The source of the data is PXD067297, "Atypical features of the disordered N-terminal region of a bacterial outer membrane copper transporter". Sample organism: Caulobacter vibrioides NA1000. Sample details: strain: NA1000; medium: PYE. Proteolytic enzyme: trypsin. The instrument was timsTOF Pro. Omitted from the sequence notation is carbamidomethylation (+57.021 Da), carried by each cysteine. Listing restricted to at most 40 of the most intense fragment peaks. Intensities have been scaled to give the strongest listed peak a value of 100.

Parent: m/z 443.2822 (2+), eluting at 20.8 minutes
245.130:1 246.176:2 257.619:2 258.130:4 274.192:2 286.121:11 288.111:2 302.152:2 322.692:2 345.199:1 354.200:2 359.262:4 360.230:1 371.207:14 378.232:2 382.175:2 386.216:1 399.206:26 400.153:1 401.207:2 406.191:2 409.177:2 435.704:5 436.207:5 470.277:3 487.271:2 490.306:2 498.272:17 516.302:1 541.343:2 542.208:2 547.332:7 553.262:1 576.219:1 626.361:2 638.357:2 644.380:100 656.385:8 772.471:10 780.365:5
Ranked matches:
1) LKPGMLVK (near certain, 99%)
Formula: C41H76N10O9S
Error: -2.1 ppm
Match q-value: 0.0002
Protein: Periplasmic multidrug efflux lipoprotein (CCNA_01261, A0A0H3C6X3)
Position in protein: 263-270
Precursor neutral mass: 884.550 Da
Fragment matches:
ion	m/z
y2	246.176
y3	359.262
y4	490.306
y5	547.332
y6	644.380
y6 2+	322.692
y7	772.471
y7-NH3 2+	378.232
int. ML	245.130
int. PGM	286.121
int. GML	302.152
int. PGML	399.206
int. PGMLV	498.272